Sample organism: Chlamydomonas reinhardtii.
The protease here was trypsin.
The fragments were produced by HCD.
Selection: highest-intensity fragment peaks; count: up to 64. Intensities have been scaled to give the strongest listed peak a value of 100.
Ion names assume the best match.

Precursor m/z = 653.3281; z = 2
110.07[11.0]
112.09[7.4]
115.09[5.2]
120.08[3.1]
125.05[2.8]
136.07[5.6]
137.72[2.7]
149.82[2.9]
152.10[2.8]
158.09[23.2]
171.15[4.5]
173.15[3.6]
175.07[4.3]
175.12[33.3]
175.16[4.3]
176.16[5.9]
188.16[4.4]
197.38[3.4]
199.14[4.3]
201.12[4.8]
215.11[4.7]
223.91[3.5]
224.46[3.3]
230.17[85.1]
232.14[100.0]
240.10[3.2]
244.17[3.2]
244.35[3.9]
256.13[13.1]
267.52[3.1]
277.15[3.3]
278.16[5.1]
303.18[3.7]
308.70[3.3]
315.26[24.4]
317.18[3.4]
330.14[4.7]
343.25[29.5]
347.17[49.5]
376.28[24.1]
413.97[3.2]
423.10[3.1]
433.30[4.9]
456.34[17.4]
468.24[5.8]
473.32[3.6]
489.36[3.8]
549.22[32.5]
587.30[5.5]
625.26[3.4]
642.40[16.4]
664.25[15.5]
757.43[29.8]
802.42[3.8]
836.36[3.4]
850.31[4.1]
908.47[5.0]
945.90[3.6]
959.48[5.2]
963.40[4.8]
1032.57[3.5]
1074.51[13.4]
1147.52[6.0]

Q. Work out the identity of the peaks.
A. 175.12 y1 +R, 232.14 y2 +G, 347.17 y3 +D, 549.22 y5 +SD, 664.25 y6 +D, 850.31 y8 +GE, 963.40 y9 +L, 343.25 b1 +(tmt)-L, 456.34 b2 +L, 642.40 b4 +GE, 757.43 b5 +D, 959.48 b7 +SD, 1074.51 b8 +D, 158.09 y1-17, 215.11 y2-17, 330.14 y3-17, 315.26 a1, 112.09 Imm-R-17, 230.17 cleaved tag

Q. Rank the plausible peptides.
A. (tmt)-LLGEDSDDGR, probability 99%

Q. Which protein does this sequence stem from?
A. Uncharacterized protein (CHLRE_17g703850v5, A8IPZ5), residues 28 to 37; the same sequence is also encoded elsewhere (other genes: 1).

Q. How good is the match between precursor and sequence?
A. m/z (calc) = 653.3278; error = +0.4 ppm.

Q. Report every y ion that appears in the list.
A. y1, y2, y3, y5, y6, y8 and y9.